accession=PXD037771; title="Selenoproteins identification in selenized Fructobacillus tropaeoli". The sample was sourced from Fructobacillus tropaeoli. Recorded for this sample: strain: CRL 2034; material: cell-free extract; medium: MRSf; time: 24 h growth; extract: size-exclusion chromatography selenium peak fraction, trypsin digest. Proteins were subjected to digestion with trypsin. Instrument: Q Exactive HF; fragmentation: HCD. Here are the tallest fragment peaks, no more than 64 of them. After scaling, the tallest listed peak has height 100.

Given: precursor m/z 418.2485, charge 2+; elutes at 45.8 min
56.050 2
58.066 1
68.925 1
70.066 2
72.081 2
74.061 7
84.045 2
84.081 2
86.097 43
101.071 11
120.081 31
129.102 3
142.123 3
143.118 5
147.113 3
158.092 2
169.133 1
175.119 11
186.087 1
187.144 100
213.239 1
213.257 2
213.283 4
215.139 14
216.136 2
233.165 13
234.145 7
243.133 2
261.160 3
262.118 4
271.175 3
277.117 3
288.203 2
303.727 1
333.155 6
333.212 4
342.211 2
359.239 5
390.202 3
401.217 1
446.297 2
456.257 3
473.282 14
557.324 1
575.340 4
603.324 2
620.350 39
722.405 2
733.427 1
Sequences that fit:
  LFEIVSK [0.98]
Formula: C40H66N8O11
Monoisotopic mass: 834.4851 Da
Protein match: Peptide chain release factor 3 (prfC, A0A3F3HHJ4)
Location: 124-130
Organism: Fructobacillus tropaeoli
Observed mass: 834.482 Da
Fragment annotation:
mz,ion
147.113,y(1)+
234.145,y(2)+
333.212,y(3)+
446.297,y(4)+
575.340,y(5)+
722.405,y(6)+
261.160,b(2)+
390.202,b(3)+
129.102,y(1)-H2O+
216.136,y(2)-H2O+
215.139,y(4)-NH3++
557.324,y(5)-H2O+
233.165,a(2)+
72.081,Imm-V
84.045,Imm-E-H2O
84.081,Imm-K-NH3
86.097,Imm-L/I
120.081,Imm-F